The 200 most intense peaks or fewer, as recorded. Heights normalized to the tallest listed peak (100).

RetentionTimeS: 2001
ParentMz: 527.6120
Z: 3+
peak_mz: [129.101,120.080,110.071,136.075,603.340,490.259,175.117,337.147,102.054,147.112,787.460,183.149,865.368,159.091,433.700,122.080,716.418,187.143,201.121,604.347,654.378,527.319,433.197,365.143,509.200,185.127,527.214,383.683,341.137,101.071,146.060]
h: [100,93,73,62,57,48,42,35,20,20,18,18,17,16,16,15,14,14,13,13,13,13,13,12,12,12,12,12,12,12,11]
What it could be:
1) HYGHEGLAILVSER (90%)
Chemical formula: C70H109N21O21 | Theoretical neutral mass: 1579.8107 Da | Error: +2.2 ppm | Matched intensity: 46% | Order taken from the database: H1-G6, V11-E13
Annotation: 102.054 E immonium; 110.071 H immonium; 136.075 Y immonium; 175.117 y1; 185.127 LA internal; 341.137 b6++; 433.197 b8++; 490.259 y4; 603.340 y5; 604.347 y5 13C; 716.418 y6; 787.460 y7

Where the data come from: Source organism: Vibrio cholerae O1 biovar El Tor str. N16961. The sample: material: cell lysate immunoprecipitate; genotype: wild type with SPA-tagged vcdP over-expression plasmid; treatment: anti-FLAG pull-down; medium: LB; time: mid-log phase. The sample was digested using trypsin. The instrument was Q Exactive Plus, and the fragmentation method was HCD.